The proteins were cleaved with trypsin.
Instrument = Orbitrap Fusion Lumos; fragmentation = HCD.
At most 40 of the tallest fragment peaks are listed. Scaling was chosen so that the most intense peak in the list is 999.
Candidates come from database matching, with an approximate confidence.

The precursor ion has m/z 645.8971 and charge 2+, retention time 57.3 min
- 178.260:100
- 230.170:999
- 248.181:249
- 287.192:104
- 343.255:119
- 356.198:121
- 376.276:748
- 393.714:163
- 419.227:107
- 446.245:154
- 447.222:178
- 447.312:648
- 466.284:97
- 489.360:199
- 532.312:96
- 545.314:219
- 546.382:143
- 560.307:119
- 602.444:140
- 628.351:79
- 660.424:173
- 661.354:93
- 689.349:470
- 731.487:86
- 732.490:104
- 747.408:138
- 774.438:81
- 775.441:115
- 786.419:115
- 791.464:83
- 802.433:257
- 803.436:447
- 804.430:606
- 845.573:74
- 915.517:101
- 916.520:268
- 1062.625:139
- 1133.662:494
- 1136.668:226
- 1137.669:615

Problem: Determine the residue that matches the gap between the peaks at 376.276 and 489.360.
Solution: With a residue mass of 113.084, leucine or isoleucine (L/I) matches the gap of 113.084.

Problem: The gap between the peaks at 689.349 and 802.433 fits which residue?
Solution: The match is leucine or isoleucine (L/I): gap 113.084, residue mass 113.084.

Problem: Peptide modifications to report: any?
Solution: Yes, a TMT 6/10/11-plex tag on the N-terminus, carbamidomethylation on C2 and a TMT 6/10/11-plex tag on K7.

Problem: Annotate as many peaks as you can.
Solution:
230.17,whole tag
287.19,b1
376.28,y1
419.23,a2
447.22,b2
489.36,y2
532.31,a3
560.31,b3
602.44,y3
661.35,a4
689.35,b4
731.49,y4
774.44,a5
802.43,b5
915.52,b6

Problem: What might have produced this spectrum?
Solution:
  (tmt)-GC(cam)LELIK(tmt) (confidence 99%)

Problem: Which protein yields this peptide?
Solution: C-1-tetrahydrofolate synthase, cytoplasmic (H671_5g14786, A0A061HZ51), residues 151 to 157; number of other genes with the same peptide: 2.

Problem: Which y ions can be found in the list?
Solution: y1, y2, y3 and y4.

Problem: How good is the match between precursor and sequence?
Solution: The expected m/z is 645.8964, making the error +1.1 ppm.

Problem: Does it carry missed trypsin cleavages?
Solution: It has none.